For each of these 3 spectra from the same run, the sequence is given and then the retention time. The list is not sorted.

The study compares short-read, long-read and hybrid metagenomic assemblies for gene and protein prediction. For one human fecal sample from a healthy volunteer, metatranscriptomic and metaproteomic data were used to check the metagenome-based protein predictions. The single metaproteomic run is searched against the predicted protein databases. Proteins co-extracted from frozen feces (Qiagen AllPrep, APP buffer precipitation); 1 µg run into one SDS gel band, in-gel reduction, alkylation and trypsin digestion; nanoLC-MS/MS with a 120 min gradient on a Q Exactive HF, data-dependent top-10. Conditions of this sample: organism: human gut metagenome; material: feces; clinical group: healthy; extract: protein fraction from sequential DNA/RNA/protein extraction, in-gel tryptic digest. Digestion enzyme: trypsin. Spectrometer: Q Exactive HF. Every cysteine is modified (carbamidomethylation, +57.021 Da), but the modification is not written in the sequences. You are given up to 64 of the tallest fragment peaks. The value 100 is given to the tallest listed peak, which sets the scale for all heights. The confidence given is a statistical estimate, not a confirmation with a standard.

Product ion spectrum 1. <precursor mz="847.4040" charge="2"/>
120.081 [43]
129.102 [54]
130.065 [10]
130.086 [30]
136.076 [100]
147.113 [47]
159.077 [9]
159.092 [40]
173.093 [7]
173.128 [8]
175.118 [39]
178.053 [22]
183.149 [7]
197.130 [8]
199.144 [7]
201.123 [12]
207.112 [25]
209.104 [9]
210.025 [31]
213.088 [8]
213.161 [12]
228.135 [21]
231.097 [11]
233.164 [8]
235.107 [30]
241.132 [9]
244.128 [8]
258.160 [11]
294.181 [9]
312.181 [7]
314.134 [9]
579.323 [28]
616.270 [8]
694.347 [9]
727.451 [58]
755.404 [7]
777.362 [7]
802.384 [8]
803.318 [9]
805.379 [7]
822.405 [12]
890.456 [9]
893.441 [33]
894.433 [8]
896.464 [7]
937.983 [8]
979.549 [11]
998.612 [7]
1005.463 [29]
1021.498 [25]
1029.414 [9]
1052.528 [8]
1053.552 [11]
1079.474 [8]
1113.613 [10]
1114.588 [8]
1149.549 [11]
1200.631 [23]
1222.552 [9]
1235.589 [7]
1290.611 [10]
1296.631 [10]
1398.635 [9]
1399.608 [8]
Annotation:
m/z 120.081: immonium F
m/z 136.076: immonium Y
m/z 175.118: y1
m/z 207.112: a2
m/z 235.107: b2
m/z 579.323: y5
m/z 694.347: y6
m/z 805.379: y7-NH3
m/z 822.405: y7
m/z 893.441: y8
m/z 1021.498: y9
m/z 1149.549: y10
m/z 1296.631: y11
Likeliest peptide: AYYFQQAQN[Deamidated]GLYAR, probability 99%
tR = 61.7 min

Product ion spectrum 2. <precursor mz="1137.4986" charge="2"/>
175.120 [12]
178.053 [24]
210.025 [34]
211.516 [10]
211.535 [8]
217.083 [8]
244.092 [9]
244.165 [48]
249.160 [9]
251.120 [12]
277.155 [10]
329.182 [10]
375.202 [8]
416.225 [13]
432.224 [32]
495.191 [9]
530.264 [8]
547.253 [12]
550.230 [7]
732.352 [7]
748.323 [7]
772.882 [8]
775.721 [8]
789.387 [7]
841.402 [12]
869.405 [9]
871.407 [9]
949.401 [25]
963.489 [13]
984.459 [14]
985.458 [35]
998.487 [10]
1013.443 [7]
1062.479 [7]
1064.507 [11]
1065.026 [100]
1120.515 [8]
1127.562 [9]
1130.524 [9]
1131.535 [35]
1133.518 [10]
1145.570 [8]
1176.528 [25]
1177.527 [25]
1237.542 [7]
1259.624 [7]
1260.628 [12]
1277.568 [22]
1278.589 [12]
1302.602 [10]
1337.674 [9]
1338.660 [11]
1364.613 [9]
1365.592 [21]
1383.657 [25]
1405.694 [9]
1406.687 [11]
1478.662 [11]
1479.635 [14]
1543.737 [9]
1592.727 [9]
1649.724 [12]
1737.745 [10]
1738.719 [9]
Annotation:
m/z 244.165: y2
m/z 251.120: a2
m/z 329.182: int. TGGL
m/z 375.202: y3
m/z 432.224: y4
m/z 495.191: b4
m/z 547.253: y5
m/z 748.323: y7
m/z 949.401: y9
m/z 1062.479: y10
m/z 1176.528: y12
m/z 1177.527: y12 isotope
m/z 1277.568: y13
m/z 1364.613: y14
m/z 1478.662: y15
Likeliest peptide: MFSEMGLNSTGGLSNNSN[Deamidated]GMPK, probability 98%
tR = 68.2 min

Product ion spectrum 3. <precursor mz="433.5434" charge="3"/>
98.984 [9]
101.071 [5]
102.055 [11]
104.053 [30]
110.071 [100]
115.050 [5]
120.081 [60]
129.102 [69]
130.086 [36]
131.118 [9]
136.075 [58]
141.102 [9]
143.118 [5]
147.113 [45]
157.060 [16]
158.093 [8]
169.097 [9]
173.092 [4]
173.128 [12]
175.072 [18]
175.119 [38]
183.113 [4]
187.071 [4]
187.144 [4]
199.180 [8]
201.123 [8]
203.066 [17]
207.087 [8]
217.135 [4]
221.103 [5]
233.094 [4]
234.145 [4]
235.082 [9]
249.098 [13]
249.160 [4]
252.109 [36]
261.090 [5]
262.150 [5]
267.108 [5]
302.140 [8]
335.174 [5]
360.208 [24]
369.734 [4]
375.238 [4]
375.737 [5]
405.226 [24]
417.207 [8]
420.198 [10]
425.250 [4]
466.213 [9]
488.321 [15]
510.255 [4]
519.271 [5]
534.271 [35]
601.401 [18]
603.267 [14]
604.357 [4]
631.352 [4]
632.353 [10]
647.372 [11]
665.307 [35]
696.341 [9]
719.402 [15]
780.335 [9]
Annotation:
m/z 104.053: immonium M
m/z 110.071: immonium H
m/z 129.102: y1-H2O
m/z 130.086: y1-NH3
m/z 136.075: immonium Y
m/z 147.113: y1
m/z 235.082: b2-NH3
m/z 252.109: b2
m/z 302.140: y5^2
m/z 335.174: y3
m/z 417.207: b7^2
m/z 420.198: b4
m/z 466.213: y4
m/z 603.267: y5
m/z 696.341: b6
Likeliest peptide: HNPAYIHMGMK, probability 99%
tR = 25.6 min